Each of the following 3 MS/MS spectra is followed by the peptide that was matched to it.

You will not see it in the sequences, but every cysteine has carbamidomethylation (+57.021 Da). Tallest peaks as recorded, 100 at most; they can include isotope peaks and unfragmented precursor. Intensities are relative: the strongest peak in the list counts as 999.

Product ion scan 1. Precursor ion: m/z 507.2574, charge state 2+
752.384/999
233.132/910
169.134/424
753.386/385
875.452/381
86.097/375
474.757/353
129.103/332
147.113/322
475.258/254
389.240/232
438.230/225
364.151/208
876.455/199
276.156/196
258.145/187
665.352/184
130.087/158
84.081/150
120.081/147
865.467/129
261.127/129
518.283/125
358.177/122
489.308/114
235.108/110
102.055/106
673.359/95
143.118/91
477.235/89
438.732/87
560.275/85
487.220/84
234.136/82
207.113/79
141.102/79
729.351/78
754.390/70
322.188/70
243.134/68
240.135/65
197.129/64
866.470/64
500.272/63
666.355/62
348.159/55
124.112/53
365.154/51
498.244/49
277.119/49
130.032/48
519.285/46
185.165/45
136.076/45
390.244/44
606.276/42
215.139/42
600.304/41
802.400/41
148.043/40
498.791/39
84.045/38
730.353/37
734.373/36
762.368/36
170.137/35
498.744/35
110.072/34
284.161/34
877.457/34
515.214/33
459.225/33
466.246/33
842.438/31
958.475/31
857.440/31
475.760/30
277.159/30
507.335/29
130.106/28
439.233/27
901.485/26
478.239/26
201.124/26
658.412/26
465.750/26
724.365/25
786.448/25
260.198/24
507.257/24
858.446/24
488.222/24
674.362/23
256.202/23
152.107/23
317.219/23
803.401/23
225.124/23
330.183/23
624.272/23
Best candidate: M(+15.99)ISFELEK isolated at M+1 (99%)
Theoretical neutral mass: 1011.4947 Da
Assignments: 84.045: Imm-E-H2O, 84.081: Imm-K-NH3, 86.097: Imm-L/I, 102.055: Imm-E, 120.081: Imm-F, 129.103: y1-H2O, 130.087: y1-NH3, 130.106: y1-H2O isotope, 147.113: y1, 197.129: b2-CH4SO, 201.124: int IS, 207.113: int SF-CO, 215.139: int EL-CO, 225.124: int EL-H2O, 233.132: a2, 234.136: a2 isotope, 235.108: int SF, 243.134: int EL, 258.145: y2-H2O, 261.127: b2, 276.156: y2, 277.119: int FE, 277.159: y2 isotope, 284.161: b3-CH4SO, 348.159: b3, 364.151: int SFE, 365.154: int SFE isotope, 389.240: y3, 390.244: y3 isotope, 474.757: parent-CH4SO++, 475.258: parent-CH4SO++ isotope, 475.760: parent-CH4SO++ 2nd isotope, 477.235: int ISFE, 478.239: int ISFE isotope, 498.244: parent-NH3++, 498.744: parent-NH3++ isotope, 500.272: y4-H2O, 518.283: y4, 519.285: y4 isotope, 560.275: b5-CH4SO, 624.272: b5, 665.352: y5, 666.355: y5 isotope, 673.359: b6-CH4SO, 674.362: b6-CH4SO isotope, 734.373: y6-H2O, 752.384: y6, 753.386: y6 isotope, 754.390: y6 2nd isotope, 802.400: b7-CH4SO, 803.401: b7-CH4SO isotope, 865.467: y7, 866.470: y7 isotope

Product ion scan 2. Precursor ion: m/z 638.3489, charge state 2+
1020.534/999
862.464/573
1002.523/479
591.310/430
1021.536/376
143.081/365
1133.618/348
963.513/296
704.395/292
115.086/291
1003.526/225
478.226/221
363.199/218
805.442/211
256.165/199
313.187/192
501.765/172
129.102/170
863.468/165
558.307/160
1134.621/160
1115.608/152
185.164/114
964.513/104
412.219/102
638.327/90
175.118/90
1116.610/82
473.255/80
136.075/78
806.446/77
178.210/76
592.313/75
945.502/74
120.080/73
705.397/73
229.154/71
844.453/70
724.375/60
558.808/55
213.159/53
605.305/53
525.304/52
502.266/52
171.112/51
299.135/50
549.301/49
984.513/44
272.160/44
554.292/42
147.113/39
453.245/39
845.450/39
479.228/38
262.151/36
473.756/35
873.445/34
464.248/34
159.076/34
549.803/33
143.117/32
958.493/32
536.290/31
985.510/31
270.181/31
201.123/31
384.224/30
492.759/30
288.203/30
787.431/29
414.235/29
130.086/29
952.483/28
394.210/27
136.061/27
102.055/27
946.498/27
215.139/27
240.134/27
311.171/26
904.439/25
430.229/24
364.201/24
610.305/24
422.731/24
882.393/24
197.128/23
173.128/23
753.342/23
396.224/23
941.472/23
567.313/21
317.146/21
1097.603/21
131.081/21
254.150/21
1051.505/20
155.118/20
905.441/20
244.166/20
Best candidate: (+42.01)-VIGTGTILDTSR isolated at M+1 (90%)
Theoretical neutral mass: 1273.6878 Da
Assignments: 131.081: int GT-CO, 143.117: int IG-CO, 159.076: int GT, 171.112: int IG, 175.118: y1, 197.128: int TI-H2O, 215.139: int TI, 254.150: int IGT-H2O, 262.151: y2, 272.160: int IGT, 317.146: int GTGT, 363.199: y3, 364.201: y3 isotope, 422.731: y8-H2O++, 473.255: y9-H2O++, 473.756: y9-H2O++ isotope, 478.226: y4, 479.228: y4 isotope, 501.765: y10-H2O++, 502.266: y10-H2O++ isotope, 558.307: y11-H2O++, 558.808: y11-H2O++ isotope, 567.313: y11++, 591.310: y5, 592.313: y5 isotope, 704.395: y6, 705.397: y6 isotope, 787.431: y7-H2O, 805.442: y7, 806.446: y7 isotope, 844.453: y8-H2O, 845.450: y8-H2O isotope, 862.464: y8, 863.468: y8 isotope, 945.502: y9-H2O, 946.498: y9-H2O isotope, 963.513: y9, 964.513: y9 isotope, 1002.523: y10-H2O, 1003.526: y10-H2O isotope, 1020.534: y10, 1021.536: y10 isotope, 1115.608: y11-H2O, 1116.610: y11-H2O isotope, 1133.618: y11, 1134.621: y11 isotope

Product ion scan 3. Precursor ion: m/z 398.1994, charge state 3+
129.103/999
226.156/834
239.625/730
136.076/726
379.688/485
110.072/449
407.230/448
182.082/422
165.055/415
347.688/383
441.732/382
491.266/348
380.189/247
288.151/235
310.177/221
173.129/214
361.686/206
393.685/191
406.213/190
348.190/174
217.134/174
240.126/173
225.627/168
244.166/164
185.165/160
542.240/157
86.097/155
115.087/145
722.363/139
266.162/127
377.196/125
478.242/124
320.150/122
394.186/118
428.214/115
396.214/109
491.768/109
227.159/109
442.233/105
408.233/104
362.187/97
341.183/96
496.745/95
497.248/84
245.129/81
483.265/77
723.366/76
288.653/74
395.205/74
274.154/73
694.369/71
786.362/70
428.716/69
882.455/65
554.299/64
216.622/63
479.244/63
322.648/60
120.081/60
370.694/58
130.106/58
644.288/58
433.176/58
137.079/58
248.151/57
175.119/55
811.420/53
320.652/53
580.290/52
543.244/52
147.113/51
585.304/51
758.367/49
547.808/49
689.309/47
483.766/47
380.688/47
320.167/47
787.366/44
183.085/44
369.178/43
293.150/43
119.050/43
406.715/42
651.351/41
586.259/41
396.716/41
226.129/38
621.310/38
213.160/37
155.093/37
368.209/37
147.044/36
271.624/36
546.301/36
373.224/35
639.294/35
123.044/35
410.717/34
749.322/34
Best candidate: HKEM(+15.99)PFPKY (99%)
Theoretical neutral mass: 1191.5747 Da
Assignments: 110.072: Imm-H, 120.081: Imm-F, 136.076: Imm-Y, 137.079: Imm-Y isotope, 182.082: y1, 183.085: y1 isotope, 248.151: b2-H2O, 266.162: b2, 271.624: b4++, 293.150: y2-NH3, 310.177: y2, 320.150: b5++, 320.652: b5++ isotope, 373.224: int FPK, 377.196: b3-H2O, 393.685: b6++, 394.186: b6++ isotope, 395.205: b3, 407.230: y3, 408.233: y3 isotope, 478.242: b4-CH4SO, 479.244: b4-CH4SO isotope, 542.240: b4, 543.244: b4 isotope, 554.299: y4, 639.294: b5, 651.351: y5, 722.363: b6-CH4SO, 723.366: b6-CH4SO isotope, 758.367: a6, 786.362: b6, 787.366: b6 isotope

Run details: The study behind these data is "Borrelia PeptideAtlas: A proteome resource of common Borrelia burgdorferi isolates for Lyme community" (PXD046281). The sample was taken from Borreliella burgdorferi. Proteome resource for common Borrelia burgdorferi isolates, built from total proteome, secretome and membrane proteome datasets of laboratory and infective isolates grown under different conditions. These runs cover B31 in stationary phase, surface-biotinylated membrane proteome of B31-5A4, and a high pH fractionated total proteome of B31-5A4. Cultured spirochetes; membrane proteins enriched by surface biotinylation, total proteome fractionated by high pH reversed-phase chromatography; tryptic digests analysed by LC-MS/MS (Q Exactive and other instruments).